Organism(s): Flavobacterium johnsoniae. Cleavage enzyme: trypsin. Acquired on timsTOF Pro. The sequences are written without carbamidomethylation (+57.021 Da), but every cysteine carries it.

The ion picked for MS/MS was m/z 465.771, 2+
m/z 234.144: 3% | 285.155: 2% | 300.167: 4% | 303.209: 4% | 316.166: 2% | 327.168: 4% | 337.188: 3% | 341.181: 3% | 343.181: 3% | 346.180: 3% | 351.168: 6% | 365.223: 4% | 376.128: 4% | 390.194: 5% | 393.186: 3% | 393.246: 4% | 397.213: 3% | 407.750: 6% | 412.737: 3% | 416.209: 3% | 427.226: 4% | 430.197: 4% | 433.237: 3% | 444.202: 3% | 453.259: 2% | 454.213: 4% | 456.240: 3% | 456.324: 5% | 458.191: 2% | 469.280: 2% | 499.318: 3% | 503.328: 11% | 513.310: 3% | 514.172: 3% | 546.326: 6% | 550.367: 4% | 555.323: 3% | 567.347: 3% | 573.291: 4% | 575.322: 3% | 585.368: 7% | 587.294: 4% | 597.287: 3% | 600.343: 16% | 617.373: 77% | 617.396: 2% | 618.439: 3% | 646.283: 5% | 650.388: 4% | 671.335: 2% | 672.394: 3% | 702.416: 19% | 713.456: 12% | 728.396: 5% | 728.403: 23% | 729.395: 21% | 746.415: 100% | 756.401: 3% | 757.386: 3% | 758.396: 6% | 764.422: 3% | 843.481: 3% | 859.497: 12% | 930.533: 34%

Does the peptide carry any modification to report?
No, there is none to report.

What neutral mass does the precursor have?
It comes to 929.527 Da, via (m/z − 1.00728) × 2.

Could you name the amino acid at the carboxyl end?
It is arginine (R).

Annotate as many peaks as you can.
y6 (746.415) | y5 (617.373) | precursor (930.533) | y6-H2O (728.403) | y6-NH3 (729.395) | y5-NH3 (600.343) | y7 (859.497) | y4 (503.328) | y2 (303.209)

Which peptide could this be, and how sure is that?
ALENSLKR
Confidence: 99%

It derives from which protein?
Protein tas (SAMN05444388_10822, A0A1M5R730), residues 112 to 119; it is shared, with other genes numbering 1.

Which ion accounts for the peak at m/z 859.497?
m/z 859.497 is y7: the last 7 residues (LENSLKR), charge 1+.

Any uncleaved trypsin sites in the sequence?
Missed cleavages: 1; C-terminal to K7.

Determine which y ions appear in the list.
y2, y4, y5, y6 and y7.